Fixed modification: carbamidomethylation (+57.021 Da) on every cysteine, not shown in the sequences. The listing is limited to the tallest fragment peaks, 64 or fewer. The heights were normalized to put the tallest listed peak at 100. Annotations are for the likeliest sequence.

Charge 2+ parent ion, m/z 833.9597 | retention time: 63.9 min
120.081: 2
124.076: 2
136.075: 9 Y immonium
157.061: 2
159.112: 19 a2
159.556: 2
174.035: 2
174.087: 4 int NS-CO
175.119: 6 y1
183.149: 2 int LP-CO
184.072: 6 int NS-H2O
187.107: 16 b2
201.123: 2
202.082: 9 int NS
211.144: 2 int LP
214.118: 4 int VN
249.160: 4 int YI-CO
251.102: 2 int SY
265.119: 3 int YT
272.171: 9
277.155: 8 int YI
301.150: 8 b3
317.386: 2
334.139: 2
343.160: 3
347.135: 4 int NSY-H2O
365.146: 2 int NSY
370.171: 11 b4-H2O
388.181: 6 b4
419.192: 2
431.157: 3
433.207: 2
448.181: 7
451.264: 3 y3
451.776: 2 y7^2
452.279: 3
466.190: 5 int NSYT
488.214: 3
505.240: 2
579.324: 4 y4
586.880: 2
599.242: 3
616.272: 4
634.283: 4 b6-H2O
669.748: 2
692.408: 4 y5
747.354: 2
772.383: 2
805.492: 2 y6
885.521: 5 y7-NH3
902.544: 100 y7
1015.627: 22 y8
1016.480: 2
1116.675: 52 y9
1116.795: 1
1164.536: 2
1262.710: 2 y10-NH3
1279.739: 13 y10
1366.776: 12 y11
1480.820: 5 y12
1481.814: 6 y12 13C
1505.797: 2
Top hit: SVNSYTLPILQYIR
ID confidence: near certain, 99%
Formula: C77H123N19O22
Calculated monoisotopic mass: 1665.9090 Da
Precursor error: -2.5 ppm
Cleavages seen: 11 of 13
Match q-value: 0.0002
Measured neutral mass: 1665.905 Da
Specificity: one end was not made by the enzyme

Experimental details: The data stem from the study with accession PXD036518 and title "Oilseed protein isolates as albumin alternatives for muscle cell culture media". Experimental condition: organism: Brassica napus; material: rapeseed protein isolate; extract: alkaline extraction, acid precipitation, soluble at pH 7.2, ultrafiltration 3 kDa. Digestion protease: trypsin. MS instrument: Orbitrap Exploris 480 | fragmentation: HCD.